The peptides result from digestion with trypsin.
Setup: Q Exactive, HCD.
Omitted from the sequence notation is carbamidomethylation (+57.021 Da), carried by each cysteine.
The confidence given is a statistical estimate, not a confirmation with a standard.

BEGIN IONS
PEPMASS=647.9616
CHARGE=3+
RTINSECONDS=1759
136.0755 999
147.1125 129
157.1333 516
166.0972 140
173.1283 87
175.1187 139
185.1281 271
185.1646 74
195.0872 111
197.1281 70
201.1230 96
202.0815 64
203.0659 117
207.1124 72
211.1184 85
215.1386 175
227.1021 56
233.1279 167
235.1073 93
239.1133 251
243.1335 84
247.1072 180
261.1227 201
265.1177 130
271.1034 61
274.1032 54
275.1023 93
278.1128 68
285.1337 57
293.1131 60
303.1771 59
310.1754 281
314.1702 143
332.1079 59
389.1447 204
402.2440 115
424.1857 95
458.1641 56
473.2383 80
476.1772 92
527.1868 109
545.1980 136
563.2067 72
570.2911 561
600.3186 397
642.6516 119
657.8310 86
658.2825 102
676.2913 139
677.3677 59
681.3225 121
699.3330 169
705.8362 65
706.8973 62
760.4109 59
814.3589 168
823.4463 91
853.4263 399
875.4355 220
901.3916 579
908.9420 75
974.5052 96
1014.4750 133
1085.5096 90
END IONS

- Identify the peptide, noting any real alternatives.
  EYNSSIYAISDEPYYK
Estimated confidence: 99%
Runners-up: n/a

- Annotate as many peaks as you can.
  y1 +K at 147.1125, y2 +Y at 310.1754, y3 +Y at 473.2383, y4 +P at 570.2911, y5 +E at 699.3330, y6 +D at 814.3589, y7 +S at 901.3916, y8 +I at 1014.4750, y9 +A at 1085.5096, b2 +EY at 293.1131, b2-H2O at 275.1023, b3-H2O at 389.1447, b4-H2O at 476.1772, b5-H2O at 563.2067, b6-H2O at 676.2913, a2 at 265.1177, int. AI-CO at 157.1333, int. SI-CO at 173.1283, int. AI at 185.1281, int. SI at 201.1230, int. NS at 202.0815, int. SD at 203.0659, int. YA-CO at 207.1124, int. EP at 227.1021, int. PY-CO at 233.1279, int. YA at 235.1073, int. PY at 261.1227, int. YN at 278.1128, int. SDE at 332.1079, int. PYY at 424.1857, Y immonium at 136.0755

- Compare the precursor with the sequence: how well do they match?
  The mass error is -2.6 ppm, as the calculated m/z is 647.9633.

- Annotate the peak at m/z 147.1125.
  The ion y1 gives the peak at m/z 147.1125; it corresponds to the last residue (K), charge 1+.

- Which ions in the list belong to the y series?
  y1, y2, y3, y4, y5, y6, y7, y8 and y9.

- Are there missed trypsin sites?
  No missed sites.